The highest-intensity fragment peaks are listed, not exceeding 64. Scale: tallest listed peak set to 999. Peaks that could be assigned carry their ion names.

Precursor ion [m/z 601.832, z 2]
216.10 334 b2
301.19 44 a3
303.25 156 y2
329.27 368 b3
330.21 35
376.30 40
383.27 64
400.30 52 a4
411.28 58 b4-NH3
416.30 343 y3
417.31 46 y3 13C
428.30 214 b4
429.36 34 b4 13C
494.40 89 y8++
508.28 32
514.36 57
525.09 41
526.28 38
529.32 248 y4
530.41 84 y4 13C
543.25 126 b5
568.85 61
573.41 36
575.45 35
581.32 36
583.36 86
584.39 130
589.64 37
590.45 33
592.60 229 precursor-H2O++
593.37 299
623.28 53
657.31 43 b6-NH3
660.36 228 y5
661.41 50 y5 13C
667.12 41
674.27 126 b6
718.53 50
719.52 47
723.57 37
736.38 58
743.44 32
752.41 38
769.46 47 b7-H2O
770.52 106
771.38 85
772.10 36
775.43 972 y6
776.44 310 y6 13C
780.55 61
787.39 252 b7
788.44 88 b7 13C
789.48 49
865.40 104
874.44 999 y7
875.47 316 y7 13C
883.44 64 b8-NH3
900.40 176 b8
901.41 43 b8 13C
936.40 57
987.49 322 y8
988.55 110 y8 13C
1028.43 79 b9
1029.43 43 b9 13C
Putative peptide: TNIVDMLIQR (near certain)
Theoretical neutral mass: 1201.6489 Da
Explained intensity: 78%
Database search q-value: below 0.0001
Measured neutral mass: 1201.649 Da
Order not fixed by the main ion series: T1-N2

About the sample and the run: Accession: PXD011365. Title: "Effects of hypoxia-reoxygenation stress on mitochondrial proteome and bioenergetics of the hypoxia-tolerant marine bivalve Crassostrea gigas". Sample origin: Magallana gigas. Recorded for this sample: material: gill mitochondria; extract: phosphoprotein-enriched mitochondrial proteins. Cleaved with trypsin. Expect fragment mass errors of up to 0.5 m/z.